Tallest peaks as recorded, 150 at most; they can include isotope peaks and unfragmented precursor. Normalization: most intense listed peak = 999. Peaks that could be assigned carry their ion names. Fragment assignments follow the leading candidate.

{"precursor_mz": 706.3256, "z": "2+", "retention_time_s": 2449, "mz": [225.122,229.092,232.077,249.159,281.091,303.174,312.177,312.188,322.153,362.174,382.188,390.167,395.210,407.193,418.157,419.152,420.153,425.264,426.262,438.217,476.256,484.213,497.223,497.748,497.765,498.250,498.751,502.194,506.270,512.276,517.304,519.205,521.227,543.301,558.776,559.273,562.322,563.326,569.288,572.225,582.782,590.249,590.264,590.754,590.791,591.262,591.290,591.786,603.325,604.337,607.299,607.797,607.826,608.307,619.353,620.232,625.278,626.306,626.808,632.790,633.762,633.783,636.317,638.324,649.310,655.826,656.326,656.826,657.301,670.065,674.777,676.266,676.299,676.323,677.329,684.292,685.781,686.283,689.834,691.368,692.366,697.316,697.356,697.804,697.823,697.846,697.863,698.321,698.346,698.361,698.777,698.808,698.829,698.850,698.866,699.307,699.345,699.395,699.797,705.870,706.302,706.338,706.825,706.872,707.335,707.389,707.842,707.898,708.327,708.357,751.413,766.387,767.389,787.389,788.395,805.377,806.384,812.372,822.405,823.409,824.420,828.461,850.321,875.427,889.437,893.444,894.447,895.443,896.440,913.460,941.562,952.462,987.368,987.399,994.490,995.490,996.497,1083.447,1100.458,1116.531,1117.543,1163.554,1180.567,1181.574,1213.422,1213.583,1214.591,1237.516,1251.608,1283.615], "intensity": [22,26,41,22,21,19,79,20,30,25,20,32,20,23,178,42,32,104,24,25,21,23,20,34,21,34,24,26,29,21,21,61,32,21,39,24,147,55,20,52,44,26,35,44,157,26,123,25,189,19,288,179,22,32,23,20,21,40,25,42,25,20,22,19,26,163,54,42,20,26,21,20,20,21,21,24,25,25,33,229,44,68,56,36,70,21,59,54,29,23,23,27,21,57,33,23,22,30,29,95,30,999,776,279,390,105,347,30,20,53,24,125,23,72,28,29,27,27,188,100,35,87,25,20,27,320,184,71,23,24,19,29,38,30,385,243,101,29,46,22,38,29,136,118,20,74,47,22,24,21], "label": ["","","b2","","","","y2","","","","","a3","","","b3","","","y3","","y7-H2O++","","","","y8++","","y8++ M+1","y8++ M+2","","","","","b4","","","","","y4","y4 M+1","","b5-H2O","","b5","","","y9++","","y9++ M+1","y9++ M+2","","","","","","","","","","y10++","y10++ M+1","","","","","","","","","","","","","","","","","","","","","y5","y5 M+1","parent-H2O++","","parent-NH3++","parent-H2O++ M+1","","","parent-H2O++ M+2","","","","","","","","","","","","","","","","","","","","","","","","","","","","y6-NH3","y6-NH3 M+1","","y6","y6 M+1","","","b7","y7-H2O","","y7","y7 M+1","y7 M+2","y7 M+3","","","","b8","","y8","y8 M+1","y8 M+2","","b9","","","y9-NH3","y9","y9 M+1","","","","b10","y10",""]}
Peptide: C(cam)AWTAMEHIHR, very high, 99%
Mods: carbamidomethylation on C1 | Chemical formula: C60H90N20O16S2 | Calculated mass: 1410.6285 Da | Precursor mass error: +5.8 ppm | Share of listed intensity explained: 37% | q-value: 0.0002 | Measured neutral mass: 1410.637 Da | Termini: one end was not made by the enzyme | Order not shown by the fragments: none

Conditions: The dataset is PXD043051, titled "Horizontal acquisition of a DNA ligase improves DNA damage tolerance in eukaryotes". Sample: Adineta vaga. Sample conditions: material: whole animal soluble protein extract. Proteolysis was carried out with trypsin. Note that the instrument was timsTOF Pro.